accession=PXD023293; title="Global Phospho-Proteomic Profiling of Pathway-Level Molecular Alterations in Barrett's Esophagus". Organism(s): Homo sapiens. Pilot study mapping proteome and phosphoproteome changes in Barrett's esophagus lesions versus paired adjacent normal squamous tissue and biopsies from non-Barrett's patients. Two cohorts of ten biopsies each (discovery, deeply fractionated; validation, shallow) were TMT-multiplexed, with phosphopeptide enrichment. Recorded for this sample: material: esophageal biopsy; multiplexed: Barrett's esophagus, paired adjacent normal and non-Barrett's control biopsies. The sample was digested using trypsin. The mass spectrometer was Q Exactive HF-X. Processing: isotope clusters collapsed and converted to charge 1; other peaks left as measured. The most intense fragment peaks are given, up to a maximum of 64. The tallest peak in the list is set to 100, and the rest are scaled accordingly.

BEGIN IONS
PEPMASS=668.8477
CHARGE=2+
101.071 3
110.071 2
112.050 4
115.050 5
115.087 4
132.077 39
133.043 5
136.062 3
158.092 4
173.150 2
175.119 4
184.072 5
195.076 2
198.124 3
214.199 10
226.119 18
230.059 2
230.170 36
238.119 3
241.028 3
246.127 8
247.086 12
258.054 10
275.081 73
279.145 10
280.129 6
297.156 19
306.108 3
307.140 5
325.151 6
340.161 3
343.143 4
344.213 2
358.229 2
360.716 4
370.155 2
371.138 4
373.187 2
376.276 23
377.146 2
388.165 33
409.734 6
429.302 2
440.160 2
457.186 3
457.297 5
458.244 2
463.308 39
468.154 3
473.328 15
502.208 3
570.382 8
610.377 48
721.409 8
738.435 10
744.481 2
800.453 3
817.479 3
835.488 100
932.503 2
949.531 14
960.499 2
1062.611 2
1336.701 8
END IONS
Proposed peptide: NC(cam)LNPQFSK(tmt) 0.99
Mods: carbamidomethylation on C2 and a TMT 6/10/11-plex tag on K9 | Elemental formula: C55[13C]4H94N15[15N]O17S | Calculated mass: 1335.6808 Da | Matched intensity: 69% | Cleavages seen: 7 of 8 | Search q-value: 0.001 | Species: Homo sapiens | Neutral mass: 1335.681 Da
Fragment annotation:
376.276,y1+ +K(tmt)
463.308,y2+ +S
610.377,y3+ +F
738.435,y4+ +Q
835.488,y5+ +P
949.531,y6+ +N
1062.611,y7+ +L
275.081,b2+ +NC(cam)
388.165,b3+ +L
502.208,b4+ +N
721.409,y4-NH3+
360.716,y4-H2O++
817.479,y5-H2O+
409.734,y5-NH3++
932.503,y6-NH3+
258.054,b2-NH3+
370.155,b3-H2O+
371.138,b3-NH3+
247.086,a2+
198.124,int PQ-CO
226.119,int PQ
340.161,int NPQ
373.187,int PQF
101.071,imm. Q
133.043,imm. C(cam)
230.170,whole tag